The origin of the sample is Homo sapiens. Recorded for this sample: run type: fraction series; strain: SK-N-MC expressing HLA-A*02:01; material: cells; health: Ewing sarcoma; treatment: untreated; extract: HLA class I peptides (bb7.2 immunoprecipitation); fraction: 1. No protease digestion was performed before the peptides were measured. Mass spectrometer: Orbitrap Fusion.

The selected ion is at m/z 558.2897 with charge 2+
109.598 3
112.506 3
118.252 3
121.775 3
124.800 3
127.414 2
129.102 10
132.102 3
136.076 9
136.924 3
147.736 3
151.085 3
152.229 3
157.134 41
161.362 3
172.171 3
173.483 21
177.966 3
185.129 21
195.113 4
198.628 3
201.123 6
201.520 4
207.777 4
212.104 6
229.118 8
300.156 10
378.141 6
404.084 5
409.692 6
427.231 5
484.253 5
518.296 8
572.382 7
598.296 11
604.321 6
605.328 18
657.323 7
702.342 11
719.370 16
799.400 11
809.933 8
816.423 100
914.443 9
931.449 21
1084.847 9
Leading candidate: ALDPNSKGNSL - 0.99
Formula: C46H78N14O18; Calculated mass: 1114.5619 Da; Explained intensity: 66%; Bonds covered: 6 of 10; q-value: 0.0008; Protein match: Protein Spindly (SPDL1, Q96EA4); Residues: 247-257; Species: Homo sapiens; Observed mass: 1114.565 Da; Order not fixed by the main ion series: A1-L2, K7-S10
Ions assigned:
| m/z | ion |
|---|---|
| 132.102 | y1 |
| 518.296 | y5 |
| 605.328 | y6 |
| 719.370 | y7 |
| 816.423 | y8 |
| 931.449 | y9 |
| 185.129 | b2 |
| 300.156 | b3 |
| 201.123 | y2-18 |
| 702.342 | y7-17 |
| 799.400 | y8-17 |
| 157.134 | a2 |
| 212.104 | internal PN |
| 229.118 | internal LD |
| 427.231 | internal PNSK |
| 484.253 | internal PNSKG |
| 598.296 | internal PNSKGN |